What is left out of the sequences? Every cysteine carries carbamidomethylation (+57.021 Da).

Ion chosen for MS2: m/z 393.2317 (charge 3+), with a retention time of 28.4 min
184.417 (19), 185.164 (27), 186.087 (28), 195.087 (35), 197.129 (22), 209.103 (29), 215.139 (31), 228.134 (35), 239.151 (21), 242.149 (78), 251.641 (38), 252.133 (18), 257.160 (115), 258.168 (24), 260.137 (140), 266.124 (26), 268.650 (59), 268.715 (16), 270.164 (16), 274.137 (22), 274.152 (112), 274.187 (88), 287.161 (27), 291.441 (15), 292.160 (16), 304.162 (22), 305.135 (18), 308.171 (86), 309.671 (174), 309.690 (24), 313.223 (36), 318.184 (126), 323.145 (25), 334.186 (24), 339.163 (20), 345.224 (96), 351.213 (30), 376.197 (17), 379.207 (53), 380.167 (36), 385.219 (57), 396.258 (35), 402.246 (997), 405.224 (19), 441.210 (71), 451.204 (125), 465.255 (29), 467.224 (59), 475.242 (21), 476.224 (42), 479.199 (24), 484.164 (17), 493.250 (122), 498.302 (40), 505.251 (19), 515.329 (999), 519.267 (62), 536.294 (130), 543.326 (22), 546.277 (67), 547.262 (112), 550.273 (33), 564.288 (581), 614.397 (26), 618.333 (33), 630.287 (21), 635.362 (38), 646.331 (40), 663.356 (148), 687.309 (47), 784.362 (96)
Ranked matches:
- LGHANAVLGAVR (prob. 99%)
PTMs: none
Formula: C51H88N18O14
Calculated mass: 1176.6727 Da
Precursor error: +0.5 ppm
Share of listed intensity explained: 71%
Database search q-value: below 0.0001
From protein: t-SNARE coiled-coil homology domain-containing protein (CTHT_0062890, G0SE89)
Position in protein: 239-250
Protein's organism: Chaetomium thermophilum
Observed mass: 1176.673 Da
Order not shown by the fragments: L1-H3, V11-R12
Peak assignments: y2 274.187, y3 345.224, y4 402.246, y5 515.329, y5 2+ 258.168, y6 614.397, b3 308.171, b4 379.207, b5 493.250, b6 564.288, b7 663.356, y2-NH3 257.160, y4-NH3 385.219, y5-NH3 498.302, b5-H2O 475.242, b5-NH3 476.224, b6-H2O 546.277, b6-NH3 547.262, b6-NH3 2+ 274.137, b7-NH3 646.331, a4 351.213, a5 465.255, a6 536.294, a7 635.362, int(AN) 186.087, int(GH) 195.087, int(HA) 209.103, int(GAV) 228.134, int(LGA) 242.149, int(GHA) 266.124, int(HAN) 323.145, int(GHAN) 380.167
Further peaks fit a co-eluting peptide: GIKPPGYYER (3+), giving y2 304.162, b4 396.258, y3 467.224, y4 630.287, y5 687.309, y6 784.362

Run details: The analysed material came from Thermochaetoides thermophila. Experimental condition: material: purified mitochondrial complex I. Digest: trypsin. Recorded with HCD fragmentation (instrument: Orbitrap Fusion Lumos).